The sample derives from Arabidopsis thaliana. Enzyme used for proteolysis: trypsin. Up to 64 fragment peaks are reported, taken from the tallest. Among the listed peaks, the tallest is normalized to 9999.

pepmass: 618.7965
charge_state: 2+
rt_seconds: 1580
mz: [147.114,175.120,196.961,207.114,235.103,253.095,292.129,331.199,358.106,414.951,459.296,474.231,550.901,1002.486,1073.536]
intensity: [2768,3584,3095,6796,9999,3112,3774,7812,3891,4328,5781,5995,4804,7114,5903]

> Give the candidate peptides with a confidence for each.
- YAGANDADKPSK | near certain, 99%

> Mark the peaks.
y1 (147.11); y3 (331.20); y4 (459.30); y10 (1002.49); y11 (1073.54); b2 (235.10); b3 (292.13); a2 (207.11)

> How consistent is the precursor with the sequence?
Error +0.2 ppm vs. calculated m/z 618.7964.

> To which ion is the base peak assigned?
The ion observed at m/z 235.103 is b2. It represents the first 2 residues (YA), charge 1+.

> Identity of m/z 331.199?
It is y3 at m/z 331.199: the last 3 residues (PSK), charge 1+.